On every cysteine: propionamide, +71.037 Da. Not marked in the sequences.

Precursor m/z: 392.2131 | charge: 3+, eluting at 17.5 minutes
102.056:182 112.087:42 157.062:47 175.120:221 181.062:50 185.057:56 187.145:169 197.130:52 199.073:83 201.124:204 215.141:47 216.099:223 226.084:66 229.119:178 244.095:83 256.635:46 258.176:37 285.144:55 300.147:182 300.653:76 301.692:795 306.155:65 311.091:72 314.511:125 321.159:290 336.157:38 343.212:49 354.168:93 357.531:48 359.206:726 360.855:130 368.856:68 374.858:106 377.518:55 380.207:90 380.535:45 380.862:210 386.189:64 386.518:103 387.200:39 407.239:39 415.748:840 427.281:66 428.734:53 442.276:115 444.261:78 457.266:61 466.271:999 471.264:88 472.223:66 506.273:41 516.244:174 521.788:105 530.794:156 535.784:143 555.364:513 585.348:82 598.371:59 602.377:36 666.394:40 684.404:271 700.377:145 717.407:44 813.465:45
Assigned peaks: 102.056 is imm. E; 112.087 is imm. R-NH3; 175.120 is y1; 187.145 is int TL-CO; 197.130 is int TL-H2O; 201.124 is int LD-CO; 215.141 is int TL; 216.099 is a2; 226.084 is b2-H2O; 229.119 is int LD; 244.095 is b2; 258.176 is y4^2; 301.692 is y5^2; 359.206 is y6^2; 407.239 is y7-NH3^2; 415.748 is y7^2; 427.281 is y3-NH3; 457.266 is y8-H2O^2; 466.271 is y8^2; 521.788 is y9-H2O^2; 530.794 is y9^2; 585.348 is y5-NH3; 602.377 is y5; 700.377 is y6-NH3; 717.407 is y6; 813.465 is y7-NH3
Proposed peptide: NETLDSALRR
Assignment confidence: 99%
Chemical formula: C47H83N17O18 | Monoisotopic mass: 1173.6102 Da | Mass error: +6.2 ppm | Intensity explained: 59%

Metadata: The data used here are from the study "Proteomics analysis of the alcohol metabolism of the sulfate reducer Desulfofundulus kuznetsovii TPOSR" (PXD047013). Sample from Desulfofundulus sp. TPOSR. Digestion protease: trypsin. MS/MS on Orbitrap Exploris 480, fragmentation by HCD.